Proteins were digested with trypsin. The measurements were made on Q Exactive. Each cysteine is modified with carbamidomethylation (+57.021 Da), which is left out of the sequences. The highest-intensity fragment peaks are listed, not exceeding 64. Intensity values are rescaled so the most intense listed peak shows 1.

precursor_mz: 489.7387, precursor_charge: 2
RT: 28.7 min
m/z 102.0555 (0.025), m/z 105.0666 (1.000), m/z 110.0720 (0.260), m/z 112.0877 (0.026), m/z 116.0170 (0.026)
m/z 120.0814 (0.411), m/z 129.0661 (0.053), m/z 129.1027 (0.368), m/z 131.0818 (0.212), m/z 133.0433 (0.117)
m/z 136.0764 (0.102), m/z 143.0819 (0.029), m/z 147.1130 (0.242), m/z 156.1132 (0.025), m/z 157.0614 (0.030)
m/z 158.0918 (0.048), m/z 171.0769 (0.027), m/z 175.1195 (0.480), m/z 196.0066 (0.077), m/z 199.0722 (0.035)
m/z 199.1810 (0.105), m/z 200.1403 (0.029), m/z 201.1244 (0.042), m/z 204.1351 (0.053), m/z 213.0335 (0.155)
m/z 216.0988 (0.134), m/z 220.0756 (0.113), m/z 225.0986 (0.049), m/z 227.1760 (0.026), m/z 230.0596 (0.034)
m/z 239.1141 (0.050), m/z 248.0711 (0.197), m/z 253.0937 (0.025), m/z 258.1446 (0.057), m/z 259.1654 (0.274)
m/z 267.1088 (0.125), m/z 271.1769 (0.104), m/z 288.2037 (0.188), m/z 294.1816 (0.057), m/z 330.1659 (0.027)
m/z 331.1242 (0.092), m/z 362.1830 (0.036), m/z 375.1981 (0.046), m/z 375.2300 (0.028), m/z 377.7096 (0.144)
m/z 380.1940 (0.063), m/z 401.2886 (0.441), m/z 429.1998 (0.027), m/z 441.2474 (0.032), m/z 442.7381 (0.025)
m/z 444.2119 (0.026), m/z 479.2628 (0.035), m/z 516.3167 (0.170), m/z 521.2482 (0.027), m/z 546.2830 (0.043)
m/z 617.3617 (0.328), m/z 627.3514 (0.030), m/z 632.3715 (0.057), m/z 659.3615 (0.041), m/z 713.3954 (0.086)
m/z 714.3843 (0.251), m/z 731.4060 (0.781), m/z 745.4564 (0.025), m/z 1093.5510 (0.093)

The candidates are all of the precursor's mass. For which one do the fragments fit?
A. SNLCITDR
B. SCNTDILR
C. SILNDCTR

SCNTDILR, candidate B. For the b and y ions, the match counts are 1 for A, 7 for B and 2 for C.

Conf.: high, 99%
Explained peaks: 112.0877 is Imm-R-NH3 | 133.0433 is Imm-C(cam) | 158.0918 is y1-NH3 | 175.1195 is y1 | 220.0756 is a2 | 230.0596 is b2-H2O | 248.0711 is b2 | 271.1769 is y2-NH3 | 288.2037 is y2 | 330.1659 is TDI internal | 331.1242 is NTD internal | 401.2886 is y3 | 444.2119 is NTDI internal | 516.3167 is y4 | 617.3617 is y5 | 713.3954 is y6-H2O | 714.3843 is y6-NH3 | 731.4060 is y6